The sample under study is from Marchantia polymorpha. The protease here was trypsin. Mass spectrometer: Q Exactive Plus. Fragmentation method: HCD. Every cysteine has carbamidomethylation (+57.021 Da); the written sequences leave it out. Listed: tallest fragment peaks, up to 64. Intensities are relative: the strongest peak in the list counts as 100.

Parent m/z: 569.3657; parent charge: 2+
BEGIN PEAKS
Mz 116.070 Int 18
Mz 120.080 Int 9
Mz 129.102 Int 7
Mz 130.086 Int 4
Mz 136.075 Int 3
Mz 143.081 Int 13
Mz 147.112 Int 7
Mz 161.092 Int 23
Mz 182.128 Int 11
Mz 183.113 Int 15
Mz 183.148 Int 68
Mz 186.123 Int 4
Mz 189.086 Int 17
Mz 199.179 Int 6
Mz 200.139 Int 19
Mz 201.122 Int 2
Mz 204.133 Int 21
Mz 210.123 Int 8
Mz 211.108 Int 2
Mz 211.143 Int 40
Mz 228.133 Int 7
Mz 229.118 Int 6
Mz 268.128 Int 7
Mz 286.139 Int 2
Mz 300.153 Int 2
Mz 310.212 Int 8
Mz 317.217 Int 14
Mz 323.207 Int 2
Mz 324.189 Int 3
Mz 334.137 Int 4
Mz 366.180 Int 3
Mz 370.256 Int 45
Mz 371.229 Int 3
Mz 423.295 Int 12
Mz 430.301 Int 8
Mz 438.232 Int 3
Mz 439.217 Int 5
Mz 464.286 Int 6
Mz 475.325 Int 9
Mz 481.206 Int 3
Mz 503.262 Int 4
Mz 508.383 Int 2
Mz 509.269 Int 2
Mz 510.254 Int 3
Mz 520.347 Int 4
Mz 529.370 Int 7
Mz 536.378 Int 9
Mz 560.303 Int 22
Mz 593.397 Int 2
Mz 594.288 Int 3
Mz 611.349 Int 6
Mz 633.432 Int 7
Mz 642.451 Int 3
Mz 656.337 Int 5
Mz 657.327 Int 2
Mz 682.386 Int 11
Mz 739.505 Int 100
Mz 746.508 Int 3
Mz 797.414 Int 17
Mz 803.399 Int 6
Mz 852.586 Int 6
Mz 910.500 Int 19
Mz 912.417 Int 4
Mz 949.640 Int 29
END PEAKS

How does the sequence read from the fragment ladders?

Precursor m/z = 569.3657, charge = 2+, neutral mass = 1136.717 Da.

Reading the y ions from the C-terminus, with water plus a proton (19.018) as the start:
y1 147.112: +128.094 = K
y2 204.133: +57.021 = G
y3 317.217: +113.084 = L/I
y4 430.301: +113.084 = L/I
y5 529.370: +99.069 = V
y6 642.451: +113.081 = L/I
y7 739.505: +97.054 = P
y8 852.586: +113.081 = L/I
y9 949.640: +97.054 = P
MH+ exceeds the last y ion by 188.08, corresponding to perhaps S + T (order unknown)

b ions, from the N-terminus, starting at a proton (1.007):
b2 189.086: +188.079 = perhaps G + M, or S + T (order unknown)
b3 286.139: +97.053 = P

So far the sequence reads [188.079 Da]PLPLVLLGK, with masses in place of the unread parts. L = Leu or Ile.

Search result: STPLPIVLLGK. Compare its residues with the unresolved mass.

Gap 188.079 -> ST (188.080)
Calculated mass 1136.717 Da; observed 1136.717 Da.

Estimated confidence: 0.99
Peak labels:
y1+: 147.112
y2+: 204.133
y3+: 317.217
y4+: 430.301
y5+: 529.370
y6+: 642.451
y7+: 739.505
y7++: 370.256
y8+: 852.586
y9+: 949.640
y9++: 475.325
b2+: 189.086
b3+: 286.139
y1-H2O+: 129.102
y1-NH3+: 130.086
y2-H2O+: 186.123
b3-H2O+: 268.128
a2+: 161.092
internal PL-CO: 183.148
internal PL: 211.143
internal PIV: 310.212
internal LPIV: 423.295
internal PLPIV: 520.347
internal PIVLL: 536.378
internal PIVLLG: 593.397
internal PLPIVL: 633.432
Probable second peptide in the scan: QVLDAFFLGK/2 at m/z 569.32, with b2+ 228.133, y4+ 464.286, y5+ 611.349, y6+ 682.386, y7+ 797.414, y8+ 910.500